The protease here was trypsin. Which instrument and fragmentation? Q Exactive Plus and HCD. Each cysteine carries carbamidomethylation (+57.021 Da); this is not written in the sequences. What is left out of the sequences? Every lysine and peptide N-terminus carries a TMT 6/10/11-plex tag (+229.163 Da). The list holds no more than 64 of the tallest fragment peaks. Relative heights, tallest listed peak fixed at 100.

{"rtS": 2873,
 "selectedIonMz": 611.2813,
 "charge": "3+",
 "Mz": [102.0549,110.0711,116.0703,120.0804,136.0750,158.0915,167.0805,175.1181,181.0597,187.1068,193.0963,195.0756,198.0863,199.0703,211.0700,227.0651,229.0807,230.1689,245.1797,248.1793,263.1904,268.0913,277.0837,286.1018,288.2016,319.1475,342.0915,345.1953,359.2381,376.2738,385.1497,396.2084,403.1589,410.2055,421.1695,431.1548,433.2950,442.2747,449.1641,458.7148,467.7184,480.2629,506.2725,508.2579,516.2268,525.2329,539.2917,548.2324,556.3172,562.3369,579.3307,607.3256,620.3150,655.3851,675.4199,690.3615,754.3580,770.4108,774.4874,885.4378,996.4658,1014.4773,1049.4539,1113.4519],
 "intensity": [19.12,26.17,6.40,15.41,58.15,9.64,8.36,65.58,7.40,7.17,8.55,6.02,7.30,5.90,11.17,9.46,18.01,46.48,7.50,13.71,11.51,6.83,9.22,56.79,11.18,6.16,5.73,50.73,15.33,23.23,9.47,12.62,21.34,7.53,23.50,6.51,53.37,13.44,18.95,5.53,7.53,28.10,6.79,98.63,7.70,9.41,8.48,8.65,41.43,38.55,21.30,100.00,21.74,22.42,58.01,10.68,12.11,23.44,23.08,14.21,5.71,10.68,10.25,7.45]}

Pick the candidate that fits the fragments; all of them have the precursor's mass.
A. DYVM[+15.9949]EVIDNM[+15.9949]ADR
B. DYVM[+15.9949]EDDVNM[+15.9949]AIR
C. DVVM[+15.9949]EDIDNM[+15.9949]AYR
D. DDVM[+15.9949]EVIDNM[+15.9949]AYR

Answer B: DYVM[+15.9949]EDDVNM[+15.9949]AIR. b and y ions with a match: 5 for A, 10 for B, 3 for C and 2 for D.

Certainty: high, 99%
Peak assignments:
- b3, 607.33
- b2, 508.26
- y1, 175.12
- imm Y, 136.08
- b1, 345.20
- intact tag, 230.17
- y5-64, 556.32
- a2, 480.26
- y7-64, 770.41
- y6-64, 655.39
- y5, 620.32
- a3, 579.33
- imm E, 102.05
- y3, 359.24
- y8-64, 885.44
- y4-64, 442.27
- b4, 754.36
- y2, 288.20
- b4-64, 690.36
- y9-64, 1014.48
- b7-64, 1049.45
- y1-17, 158.09
- b7, 1113.45
- y4, 506.27